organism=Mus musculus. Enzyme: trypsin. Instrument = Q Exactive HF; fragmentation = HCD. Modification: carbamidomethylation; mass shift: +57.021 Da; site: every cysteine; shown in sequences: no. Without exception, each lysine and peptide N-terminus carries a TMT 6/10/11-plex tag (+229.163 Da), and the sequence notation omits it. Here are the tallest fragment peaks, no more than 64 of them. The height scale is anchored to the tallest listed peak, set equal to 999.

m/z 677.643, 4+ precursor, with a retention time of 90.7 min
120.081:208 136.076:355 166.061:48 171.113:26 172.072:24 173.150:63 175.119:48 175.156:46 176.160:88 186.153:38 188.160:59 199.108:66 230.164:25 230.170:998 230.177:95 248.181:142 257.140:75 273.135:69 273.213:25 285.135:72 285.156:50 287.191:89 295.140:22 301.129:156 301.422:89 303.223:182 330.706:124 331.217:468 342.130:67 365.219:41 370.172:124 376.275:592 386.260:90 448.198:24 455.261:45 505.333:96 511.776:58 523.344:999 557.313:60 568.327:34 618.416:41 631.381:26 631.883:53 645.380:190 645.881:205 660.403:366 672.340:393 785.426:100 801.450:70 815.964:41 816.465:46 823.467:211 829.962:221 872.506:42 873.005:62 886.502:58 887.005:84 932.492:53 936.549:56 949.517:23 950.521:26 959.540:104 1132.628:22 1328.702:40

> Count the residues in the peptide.
Residue count: 17.

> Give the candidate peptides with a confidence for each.
TPEDIFKPTNGIIYHFK
P(correct): 0.99
Not ruled out: -

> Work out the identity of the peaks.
{"376.275": "y1", "523.344": "y2", "660.403": "y3", "330.706": "y3++", "823.467": "y4", "936.549": "y5", "331.217": "b1", "557.313": "b3", "672.340": "b4", "785.426": "b5", "932.492": "b6", "645.380": "b7++", "801.450": "b10++", "829.962": "b11++", "886.502": "b12++", "505.333": "y2-H2O", "303.223": "a1", "171.113": "int. GI", "172.072": "int. NG", "199.108": "int. PT", "257.140": "int. HF-CO", "273.135": "int. YH-CO", "285.135": "int. HF", "285.156": "int. NGI", "301.129": "int. YH", "342.130": "int. PED", "370.172": "int. PTNG", "448.198": "int. YHF", "618.416": "int. IFK", "959.540": "int. PEDIFK", "120.081": "Imm-F", "136.076": "Imm-Y", "230.170": "intact tag", "645.881": "b7++ iso1", "887.005": "b12++ iso1"}

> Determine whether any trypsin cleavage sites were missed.
No.

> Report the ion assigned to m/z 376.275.
The m/z 376.275 peak is y1, meaning the last residue (K), charge 1+.

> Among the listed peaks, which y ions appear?
y1, y2, y3, y4 and y5.